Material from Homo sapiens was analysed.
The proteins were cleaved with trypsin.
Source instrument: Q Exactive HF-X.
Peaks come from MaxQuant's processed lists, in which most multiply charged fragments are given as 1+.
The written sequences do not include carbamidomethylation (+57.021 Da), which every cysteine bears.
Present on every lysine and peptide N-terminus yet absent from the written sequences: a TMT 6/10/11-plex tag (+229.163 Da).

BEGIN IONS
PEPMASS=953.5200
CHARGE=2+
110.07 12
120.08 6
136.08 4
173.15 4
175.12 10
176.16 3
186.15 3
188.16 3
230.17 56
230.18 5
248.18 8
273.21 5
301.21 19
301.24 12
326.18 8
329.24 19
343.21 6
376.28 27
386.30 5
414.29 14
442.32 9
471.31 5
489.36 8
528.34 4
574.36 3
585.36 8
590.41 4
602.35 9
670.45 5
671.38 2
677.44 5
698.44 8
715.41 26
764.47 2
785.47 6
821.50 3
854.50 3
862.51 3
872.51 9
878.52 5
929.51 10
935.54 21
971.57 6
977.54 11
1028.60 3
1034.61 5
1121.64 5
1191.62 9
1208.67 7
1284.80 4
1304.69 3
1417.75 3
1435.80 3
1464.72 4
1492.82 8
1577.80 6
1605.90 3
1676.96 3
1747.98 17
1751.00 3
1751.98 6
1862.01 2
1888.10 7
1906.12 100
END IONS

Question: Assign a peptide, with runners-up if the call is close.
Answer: VLCLFDVDGTLTPAR
Estimated confidence: 99%
Other possibilities: none

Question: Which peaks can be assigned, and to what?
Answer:
175.12: y1
343.21: y3
715.41: y7
929.51: y9
1304.69: y12
1464.72: y13
1577.80: y14
329.24: b1
442.32: b2
602.35: b3
862.51: b5
977.54: b6
1191.62: b8
326.18: y3-NH3
301.24: a1
574.36: a3
120.08: F immonium
230.17: cleaved tag

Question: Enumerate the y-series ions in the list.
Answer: y1, y3, y7, y9, y12, y13 and y14.

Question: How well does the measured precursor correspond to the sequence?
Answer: The calculated m/z comes out at 953.5189, for an error of +1.1 ppm.